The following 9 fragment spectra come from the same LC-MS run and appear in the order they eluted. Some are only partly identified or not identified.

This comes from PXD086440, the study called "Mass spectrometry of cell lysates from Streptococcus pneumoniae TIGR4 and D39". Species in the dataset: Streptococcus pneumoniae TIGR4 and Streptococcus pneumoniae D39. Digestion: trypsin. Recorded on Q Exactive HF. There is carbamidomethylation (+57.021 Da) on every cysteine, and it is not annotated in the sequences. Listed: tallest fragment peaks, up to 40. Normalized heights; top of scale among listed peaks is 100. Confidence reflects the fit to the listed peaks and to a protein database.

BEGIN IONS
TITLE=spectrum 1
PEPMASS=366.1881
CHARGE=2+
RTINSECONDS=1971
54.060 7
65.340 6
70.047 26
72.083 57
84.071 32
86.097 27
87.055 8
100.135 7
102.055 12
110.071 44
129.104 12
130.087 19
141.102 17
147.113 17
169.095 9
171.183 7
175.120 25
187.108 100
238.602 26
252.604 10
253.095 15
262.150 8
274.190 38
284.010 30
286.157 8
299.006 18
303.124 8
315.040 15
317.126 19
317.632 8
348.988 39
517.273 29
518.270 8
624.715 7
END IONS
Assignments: no assignments
Best match: no peptide assigned

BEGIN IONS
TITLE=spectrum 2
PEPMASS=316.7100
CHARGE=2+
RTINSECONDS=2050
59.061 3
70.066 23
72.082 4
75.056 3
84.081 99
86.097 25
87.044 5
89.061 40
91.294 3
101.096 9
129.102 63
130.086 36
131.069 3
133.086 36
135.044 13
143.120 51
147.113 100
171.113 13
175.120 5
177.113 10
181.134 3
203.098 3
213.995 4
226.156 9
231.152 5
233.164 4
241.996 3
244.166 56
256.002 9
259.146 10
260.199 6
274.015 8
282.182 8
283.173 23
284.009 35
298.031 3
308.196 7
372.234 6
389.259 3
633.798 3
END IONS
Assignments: no assignments
Best match: no reliable match

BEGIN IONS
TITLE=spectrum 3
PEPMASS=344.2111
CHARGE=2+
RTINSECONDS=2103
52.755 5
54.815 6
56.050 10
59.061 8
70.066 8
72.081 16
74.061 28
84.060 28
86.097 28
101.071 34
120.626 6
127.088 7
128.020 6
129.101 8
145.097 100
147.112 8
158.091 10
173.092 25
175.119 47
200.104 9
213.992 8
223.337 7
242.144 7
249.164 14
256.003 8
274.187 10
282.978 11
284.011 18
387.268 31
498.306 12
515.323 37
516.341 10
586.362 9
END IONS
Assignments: no assignments
Best match: unknown

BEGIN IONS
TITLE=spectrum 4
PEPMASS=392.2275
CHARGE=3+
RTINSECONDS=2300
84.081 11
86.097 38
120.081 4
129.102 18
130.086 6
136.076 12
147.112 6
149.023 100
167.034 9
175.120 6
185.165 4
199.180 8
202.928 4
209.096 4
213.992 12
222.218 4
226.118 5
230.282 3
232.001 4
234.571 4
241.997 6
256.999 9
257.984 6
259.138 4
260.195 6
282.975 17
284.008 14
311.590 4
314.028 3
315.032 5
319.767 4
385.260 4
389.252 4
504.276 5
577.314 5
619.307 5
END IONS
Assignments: no assignments
Best match: no reliable match

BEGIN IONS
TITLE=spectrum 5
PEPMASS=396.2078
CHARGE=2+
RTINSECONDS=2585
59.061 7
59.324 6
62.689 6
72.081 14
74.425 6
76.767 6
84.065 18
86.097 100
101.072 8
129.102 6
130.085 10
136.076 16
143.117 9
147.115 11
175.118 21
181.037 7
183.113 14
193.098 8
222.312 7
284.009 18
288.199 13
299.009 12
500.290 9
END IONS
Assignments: no assignments
Best match: none found

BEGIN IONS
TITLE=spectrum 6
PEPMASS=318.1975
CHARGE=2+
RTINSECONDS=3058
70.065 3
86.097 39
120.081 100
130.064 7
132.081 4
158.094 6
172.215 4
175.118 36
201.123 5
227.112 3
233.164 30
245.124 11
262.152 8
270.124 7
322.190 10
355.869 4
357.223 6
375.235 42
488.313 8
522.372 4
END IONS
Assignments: no assignments
Best match: no peptide assigned

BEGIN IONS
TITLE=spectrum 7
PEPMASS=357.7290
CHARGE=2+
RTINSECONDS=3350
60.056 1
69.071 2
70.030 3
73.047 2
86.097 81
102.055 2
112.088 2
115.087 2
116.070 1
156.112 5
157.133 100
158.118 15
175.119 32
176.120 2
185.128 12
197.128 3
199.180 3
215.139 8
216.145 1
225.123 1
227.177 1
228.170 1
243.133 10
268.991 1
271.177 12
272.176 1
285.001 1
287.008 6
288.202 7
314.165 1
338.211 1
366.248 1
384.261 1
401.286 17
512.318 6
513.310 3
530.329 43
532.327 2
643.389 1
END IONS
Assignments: no assignments
Best match: not identified

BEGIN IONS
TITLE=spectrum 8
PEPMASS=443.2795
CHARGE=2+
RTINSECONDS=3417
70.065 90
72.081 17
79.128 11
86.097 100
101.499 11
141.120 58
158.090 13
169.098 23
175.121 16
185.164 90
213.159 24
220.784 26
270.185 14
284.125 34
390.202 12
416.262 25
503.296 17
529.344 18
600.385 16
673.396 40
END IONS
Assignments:
* 175.121 = y1 +R
* 390.202 = y3 +TN
* 503.296 = y4 +L
* 673.396 = y6 +GI
* 213.159 = b2 +LV
* 270.185 = b3 +G
* 158.090 = y1-NH3
* 185.164 = a2
* 72.081 = imm(V)
* 86.097 = imm(L/I)
Best match: LVGILTNR, 80%; else something else, 20%

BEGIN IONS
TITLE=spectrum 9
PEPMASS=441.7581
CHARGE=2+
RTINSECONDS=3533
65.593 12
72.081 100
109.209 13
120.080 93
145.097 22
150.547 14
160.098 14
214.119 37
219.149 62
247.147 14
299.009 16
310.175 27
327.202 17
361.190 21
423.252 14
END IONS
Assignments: no assignments
Best match: not identified